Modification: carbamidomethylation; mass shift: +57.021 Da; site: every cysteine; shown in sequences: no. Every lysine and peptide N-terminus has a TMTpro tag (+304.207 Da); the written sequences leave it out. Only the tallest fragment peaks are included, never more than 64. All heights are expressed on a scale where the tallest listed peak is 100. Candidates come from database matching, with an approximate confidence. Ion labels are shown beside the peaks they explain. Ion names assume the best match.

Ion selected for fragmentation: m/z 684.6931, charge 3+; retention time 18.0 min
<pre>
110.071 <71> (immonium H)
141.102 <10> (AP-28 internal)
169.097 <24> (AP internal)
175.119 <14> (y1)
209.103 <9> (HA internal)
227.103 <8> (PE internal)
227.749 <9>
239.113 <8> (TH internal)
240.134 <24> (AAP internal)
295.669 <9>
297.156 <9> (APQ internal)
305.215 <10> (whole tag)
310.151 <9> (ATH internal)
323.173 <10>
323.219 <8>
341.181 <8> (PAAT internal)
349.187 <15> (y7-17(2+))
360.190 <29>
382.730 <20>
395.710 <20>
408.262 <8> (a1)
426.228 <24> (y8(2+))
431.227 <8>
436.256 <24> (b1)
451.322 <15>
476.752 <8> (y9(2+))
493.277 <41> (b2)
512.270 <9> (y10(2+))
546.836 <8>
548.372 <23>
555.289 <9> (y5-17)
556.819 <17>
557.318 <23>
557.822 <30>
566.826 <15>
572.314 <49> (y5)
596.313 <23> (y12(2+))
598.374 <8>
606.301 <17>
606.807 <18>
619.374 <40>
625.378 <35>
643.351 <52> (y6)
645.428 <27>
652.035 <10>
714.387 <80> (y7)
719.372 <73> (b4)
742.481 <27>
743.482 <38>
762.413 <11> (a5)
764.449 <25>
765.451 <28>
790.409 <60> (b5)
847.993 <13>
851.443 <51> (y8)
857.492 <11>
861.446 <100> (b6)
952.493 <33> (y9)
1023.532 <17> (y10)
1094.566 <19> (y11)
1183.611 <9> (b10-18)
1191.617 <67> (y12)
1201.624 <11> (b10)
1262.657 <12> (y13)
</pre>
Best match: MGPEAAPAATHAAPQATR
Reliability: almost certain
Runners-up: nothing close
Mods: only the fixed ones
Formula: C81[13C]7H143N25[15N]2O27S
Calculated monoisotopic mass: 2051.0543 Da
Precursor mass error: +1.5 ppm
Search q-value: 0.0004
Protein: Lateral signaling target protein 2 homolog (ZFYVE28, Q9HCC9)
Position in protein: 696-713
Neutral mass: 2051.057 Da
Residues whose order the peaks leave open: P3-E4, P14-T17

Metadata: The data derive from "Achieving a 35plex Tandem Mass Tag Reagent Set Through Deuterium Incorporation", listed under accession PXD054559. Source organism: Homo sapiens. Sample details: material: cells. enzyme=trypsin. Note that fragmentation was by HCD.